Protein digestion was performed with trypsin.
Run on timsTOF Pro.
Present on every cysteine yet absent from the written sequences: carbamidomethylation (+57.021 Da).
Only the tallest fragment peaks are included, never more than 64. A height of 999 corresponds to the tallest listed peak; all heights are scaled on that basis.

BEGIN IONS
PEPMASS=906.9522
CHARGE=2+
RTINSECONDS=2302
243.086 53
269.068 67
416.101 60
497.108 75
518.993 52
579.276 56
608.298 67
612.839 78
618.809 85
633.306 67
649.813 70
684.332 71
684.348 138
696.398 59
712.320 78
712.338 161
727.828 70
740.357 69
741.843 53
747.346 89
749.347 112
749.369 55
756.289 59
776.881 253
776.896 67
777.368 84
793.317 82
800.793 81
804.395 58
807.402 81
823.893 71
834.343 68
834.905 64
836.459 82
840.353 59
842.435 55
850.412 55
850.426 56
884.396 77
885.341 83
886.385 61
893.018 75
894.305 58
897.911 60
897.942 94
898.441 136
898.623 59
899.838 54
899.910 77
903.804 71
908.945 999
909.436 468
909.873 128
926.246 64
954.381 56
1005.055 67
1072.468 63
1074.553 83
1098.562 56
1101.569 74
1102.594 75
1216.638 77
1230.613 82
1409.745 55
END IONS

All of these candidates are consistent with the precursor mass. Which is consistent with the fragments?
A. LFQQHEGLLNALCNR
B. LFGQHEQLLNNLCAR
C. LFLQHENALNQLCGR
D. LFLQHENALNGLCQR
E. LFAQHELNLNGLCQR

Candidate B.

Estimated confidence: confident, 99%
Fragment annotation: 633.31 is y5, 747.35 is y6, 1101.57 is y9, 1230.61 is y10, 684.35 is y11++, 776.88 is y13++, 850.43 is y14++, 712.34 is b6, 897.94 is precursor-H2O++, 898.44 is precursor-NH3++